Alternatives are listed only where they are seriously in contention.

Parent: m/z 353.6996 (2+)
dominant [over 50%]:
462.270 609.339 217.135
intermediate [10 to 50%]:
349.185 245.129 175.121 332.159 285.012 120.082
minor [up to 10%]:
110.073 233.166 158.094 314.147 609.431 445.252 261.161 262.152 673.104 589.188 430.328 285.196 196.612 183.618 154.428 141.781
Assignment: PFISSR (prob. 98%)
Calculated mass: 705.3810 Da | Precursor mass error: +5.2 ppm | Explained intensity: 89% | Bonds covered: 5 of 5
Annotation: imm(F) 120.082, y1-NH3 158.094, y1 175.121, a2 217.135, int(FI-CO) 233.166, b2 245.129, int(FI) 261.161, y2 262.152, y3-NH3 332.159, y3 349.185, b4 445.252, y4 462.270, y5 609.339

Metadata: The sample derives from Homo sapiens. Proteolytic enzyme: trypsin. The spectra were recorded with HCD fragmentation.